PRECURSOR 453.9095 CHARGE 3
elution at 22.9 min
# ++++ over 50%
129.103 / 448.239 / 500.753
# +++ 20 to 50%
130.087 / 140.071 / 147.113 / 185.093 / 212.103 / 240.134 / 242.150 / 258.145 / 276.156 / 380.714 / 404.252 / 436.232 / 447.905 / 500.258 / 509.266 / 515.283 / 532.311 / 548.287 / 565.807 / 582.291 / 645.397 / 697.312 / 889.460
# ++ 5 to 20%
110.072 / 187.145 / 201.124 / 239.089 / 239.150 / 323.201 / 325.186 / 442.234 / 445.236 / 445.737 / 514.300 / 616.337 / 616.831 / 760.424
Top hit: QTLQEDLQKEK
Confidence: 0.99
Alternative assignments: none
PTMs: none
Chemical formula: C57H98N16O22
Calculated mass: 1358.7042 Da
Error: +1.8 ppm
Explained intensity: 83%
Bonds covered: 10 of 10
Source protein: RUN and FYVE domain-containing protein 2 (RUFY2, Q8WXA3)
Organism: Homo sapiens
Order taken from the database: none
Peaks accounted for:
mz,ion
129.103,y1-H2O
130.087,y1-NH3
147.113,y1
212.103,b2-H2O
242.150,int. LQ
258.145,y2-H2O
276.156,y2
323.201,y5²⁺
325.186,b3-H2O
380.714,y6²⁺
404.252,y3
436.232,y7-H2O²⁺
445.236,y7²⁺
445.737,y7²⁺ 13C
447.905,p-H2O³⁺
448.239,p-NH3³⁺
500.258,y8-H2O²⁺
500.753,y8-NH3²⁺
509.266,y8²⁺
514.300,y4-H2O
515.283,y4-NH3
532.311,y4
565.807,y9²⁺
582.291,b5-H2O
616.337,y10²⁺
645.397,y5
697.312,b6-H2O
760.424,y6
889.460,y7

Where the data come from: The sample material stems from Homo sapiens. Proteins were proteolysed with trypsin. Fragmentation type: HCD.